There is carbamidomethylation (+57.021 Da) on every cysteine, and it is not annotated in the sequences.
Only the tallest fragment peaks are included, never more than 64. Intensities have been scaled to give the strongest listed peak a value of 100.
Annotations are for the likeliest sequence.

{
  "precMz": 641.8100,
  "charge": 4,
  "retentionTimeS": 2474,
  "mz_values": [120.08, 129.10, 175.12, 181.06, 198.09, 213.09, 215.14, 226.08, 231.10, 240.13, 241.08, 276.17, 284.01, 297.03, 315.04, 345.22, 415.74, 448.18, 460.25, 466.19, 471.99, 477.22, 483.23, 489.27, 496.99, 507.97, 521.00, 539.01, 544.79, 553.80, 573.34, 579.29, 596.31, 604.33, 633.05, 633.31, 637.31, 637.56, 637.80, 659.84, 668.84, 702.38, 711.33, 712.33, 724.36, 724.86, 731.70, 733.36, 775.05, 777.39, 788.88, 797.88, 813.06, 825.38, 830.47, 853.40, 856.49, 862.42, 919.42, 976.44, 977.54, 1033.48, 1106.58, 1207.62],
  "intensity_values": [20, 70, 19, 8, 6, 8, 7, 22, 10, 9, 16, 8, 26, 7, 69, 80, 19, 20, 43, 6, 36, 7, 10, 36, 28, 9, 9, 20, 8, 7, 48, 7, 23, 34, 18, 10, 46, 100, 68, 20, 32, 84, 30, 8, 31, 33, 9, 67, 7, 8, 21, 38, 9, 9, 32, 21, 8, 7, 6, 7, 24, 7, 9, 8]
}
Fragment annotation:
120.08,imm(F)
175.12,y1
213.09,internal-ET-H2O
226.08,b2-NH3
231.10,internal-ET
276.17,internal-FK
345.22,y3
415.74,y7^2
460.25,y4
477.22,b8-NH3^2
483.23,b4-NH3
489.27,y8^2
544.79,y9-H2O^2
553.80,y9^2
573.34,y5
596.31,b5-NH3
604.33,y10^2
637.31,precursor-H2O^4
637.56,precursor-NH3^4
637.80,precursor-NH3^4 isotope
659.84,y11-H2O^2
668.84,y11^2
702.38,y6
711.33,b6-NH3
724.36,y12-H2O^2
724.86,y12-H2O^2 isotope
731.70,y18^3
733.36,y12^2
788.88,y13-H2O^2
797.88,y13^2
825.38,b7-NH3
830.47,y7
853.40,y14-NH3^2
976.44,y16^2
977.54,y8
1106.58,y9
1207.62,y10
Top hit: QNEKLN[Deamidated]NQEEETEFKELDGLR
Conf.: weak
Other candidates: QN[Deamidated]EKLNNQEEETEFKELDGLR - very weak; QNEKLNN[Deamidated]QEEETEFKELDGLR - very weak; Q[Deamidated]NEKLNNQEEETEFKELDGLR - very weak
The fragments leave the site open.
From protein: Coiled-coil domain-containing protein 89 (CCDC89, Q8N998) | Neutral mass: 2563.211 Da

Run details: The sample analysed here came from Homo sapiens. Proteolysis: trypsin. Frag. method: HCD.